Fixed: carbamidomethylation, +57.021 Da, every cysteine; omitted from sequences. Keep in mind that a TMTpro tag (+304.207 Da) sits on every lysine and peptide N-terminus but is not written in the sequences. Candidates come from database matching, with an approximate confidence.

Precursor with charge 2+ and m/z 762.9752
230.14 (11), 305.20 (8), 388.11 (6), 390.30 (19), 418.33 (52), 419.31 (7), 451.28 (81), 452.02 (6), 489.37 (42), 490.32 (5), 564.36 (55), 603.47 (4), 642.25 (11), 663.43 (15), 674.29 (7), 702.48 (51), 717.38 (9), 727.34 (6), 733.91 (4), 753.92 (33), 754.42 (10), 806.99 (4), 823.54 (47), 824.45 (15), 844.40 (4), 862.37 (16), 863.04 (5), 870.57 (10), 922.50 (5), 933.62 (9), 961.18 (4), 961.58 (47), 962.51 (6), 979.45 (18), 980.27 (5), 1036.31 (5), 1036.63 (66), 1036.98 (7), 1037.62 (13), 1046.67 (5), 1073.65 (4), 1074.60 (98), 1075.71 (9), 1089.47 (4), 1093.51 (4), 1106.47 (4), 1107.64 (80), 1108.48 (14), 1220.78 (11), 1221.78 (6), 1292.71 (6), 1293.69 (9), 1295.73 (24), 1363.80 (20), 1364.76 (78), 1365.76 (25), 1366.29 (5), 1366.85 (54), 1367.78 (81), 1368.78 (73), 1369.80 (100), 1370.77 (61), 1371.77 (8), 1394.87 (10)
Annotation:
- 390.30: a(1)
- 418.33: b(1)
- 419.31: b(1) 13C
- 451.28: y(1)
- 489.37: b(2)
- 564.36: y(2)
- 603.47: b(4)
- 663.43: y(3)
- 702.48: b(5)
- 753.92: p-H2O^2+
- 823.54: y(4)
- 824.45: y(4) 13C
- 844.40: b(6)-H2O
- 862.37: b(6)
- 922.50: y(5)
- 933.62: a(7)
- 961.58: b(7)
- 979.45: y(6)
- 980.27: y(6) 13C
- 1036.63: y(7)
- 1046.67: a(8)
- 1074.60: b(8)
- 1075.71: b(8) 13C
- 1107.64: y(8)
- 1108.48: y(8) 13C
What it could be:
- LAGGVCVIK, probability 99%
Modified residues: only the fixed ones
Monoisotopic mass: 1523.9355 Da
Explained intensity: 52%
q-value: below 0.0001
Residues the ladder does not order: none

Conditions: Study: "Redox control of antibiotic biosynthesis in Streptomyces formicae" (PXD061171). Species of origin: Streptomyces formicae. Proteins were subjected to digestion with trypsin. The measurements used Orbitrap Eclipse as the mass spectrometer and CID for fragmentation. Fragment tolerance: 0.5 m/z.